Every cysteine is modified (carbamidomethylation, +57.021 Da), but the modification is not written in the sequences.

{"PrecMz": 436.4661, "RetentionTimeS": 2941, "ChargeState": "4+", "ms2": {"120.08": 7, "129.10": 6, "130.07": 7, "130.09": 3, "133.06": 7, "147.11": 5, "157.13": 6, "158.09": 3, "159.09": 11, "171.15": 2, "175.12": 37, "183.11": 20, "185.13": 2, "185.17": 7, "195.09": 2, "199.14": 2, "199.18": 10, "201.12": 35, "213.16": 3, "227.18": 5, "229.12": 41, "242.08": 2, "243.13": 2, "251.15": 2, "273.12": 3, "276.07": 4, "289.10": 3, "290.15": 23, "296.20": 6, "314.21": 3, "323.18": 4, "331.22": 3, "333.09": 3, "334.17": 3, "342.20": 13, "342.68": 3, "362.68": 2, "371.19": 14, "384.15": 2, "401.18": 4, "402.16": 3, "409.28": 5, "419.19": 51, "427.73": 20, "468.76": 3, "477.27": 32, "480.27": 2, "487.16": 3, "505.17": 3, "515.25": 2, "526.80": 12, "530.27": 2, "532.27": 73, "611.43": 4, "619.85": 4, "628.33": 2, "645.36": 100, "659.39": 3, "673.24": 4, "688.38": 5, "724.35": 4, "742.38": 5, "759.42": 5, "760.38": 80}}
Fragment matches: 175.12 = y1 | 331.22 = y2 | 342.68 = y5²⁺ | 371.19 = y6²⁺ | 427.73 = y7²⁺ | 477.27 = y8²⁺ | 526.80 = y9²⁺ | 619.85 = y10²⁺ | 276.07 = b2 | 333.09 = b3 | 505.17 = b5 | 158.09 = y1-NH3 | 530.27 = y4-NH3 | 334.17 = y5-NH3²⁺ | 724.35 = y6-NH3 | 362.68 = y6-NH3²⁺ | 487.16 = b5-H2O | 673.24 = b6-H2O | 289.10 = int(CGA) | 159.09 = imm W
Ranked matches:
- DCGATWVVLGHSERR	0.99
Modified residues: only the fixed ones
Monoisotopic mass: 1741.8318 Da
Mass error: +2.0 ppm
Explained intensity: 23%
Bonds covered: 10 of 14
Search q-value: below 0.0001
Neutral mass: 1741.835 Da
Likely also present: LDLLEDR (2+, m/z 437.24): 229.12 = b2 | 290.15 = y2 | 342.20 = b3 | 419.19 = y3 | 532.27 = y4 | 645.36 = y5 | 760.38 = y6

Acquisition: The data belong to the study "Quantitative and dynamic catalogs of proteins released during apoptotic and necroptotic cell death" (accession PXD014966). Source species: Homo sapiens. Sample conditions: time: 1 h; method: label-free. Proteins were subjected to digestion with trypsin. The technique used to fragment the peptides was HCD.